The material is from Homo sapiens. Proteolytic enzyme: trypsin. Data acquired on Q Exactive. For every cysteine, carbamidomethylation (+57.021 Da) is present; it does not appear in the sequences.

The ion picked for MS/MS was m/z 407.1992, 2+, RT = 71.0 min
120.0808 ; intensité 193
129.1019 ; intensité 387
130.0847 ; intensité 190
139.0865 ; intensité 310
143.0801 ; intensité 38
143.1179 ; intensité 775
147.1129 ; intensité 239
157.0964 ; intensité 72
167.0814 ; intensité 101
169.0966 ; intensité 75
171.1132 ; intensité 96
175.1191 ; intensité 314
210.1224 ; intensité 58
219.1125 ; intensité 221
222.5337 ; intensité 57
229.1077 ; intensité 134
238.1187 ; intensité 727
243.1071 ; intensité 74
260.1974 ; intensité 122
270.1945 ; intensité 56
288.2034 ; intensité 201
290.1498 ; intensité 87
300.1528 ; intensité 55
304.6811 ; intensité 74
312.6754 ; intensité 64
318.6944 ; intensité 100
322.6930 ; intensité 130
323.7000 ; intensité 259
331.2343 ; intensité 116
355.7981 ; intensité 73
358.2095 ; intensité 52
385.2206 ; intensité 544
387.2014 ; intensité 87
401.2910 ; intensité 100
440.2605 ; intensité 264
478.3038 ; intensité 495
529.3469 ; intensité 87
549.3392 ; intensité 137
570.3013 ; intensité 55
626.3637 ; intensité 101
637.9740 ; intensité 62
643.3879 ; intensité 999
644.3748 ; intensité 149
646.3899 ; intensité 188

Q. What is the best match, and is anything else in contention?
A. S(ph)PAFALK (prob. 99%)

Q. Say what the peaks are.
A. 238.1187 b3-H3PO4, 478.3038 y4, 129.1019 y1-H2O, 323.7000 y6²⁺, 147.1129 y1, 120.0808 immonium F, 130.0847 y1-NH3, 646.3899 y6, 549.3392 y5, 260.1974 y2, 331.2343 y3, 167.0814 b2-H3PO4, 387.2014 internal-PAFA, 290.1498 internal-AFA, 358.2095 parent-H3PO4²⁺

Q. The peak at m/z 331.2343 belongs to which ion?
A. The m/z 331.2343 peak is y3, meaning the last 3 residues (ALK), charge 1+.

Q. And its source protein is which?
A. Targeting protein for Xklp2 (TPX2, Q9ULW0), residues 486 to 492.

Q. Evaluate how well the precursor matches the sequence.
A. Error +0.6 ppm vs. calculated m/z 407.1990.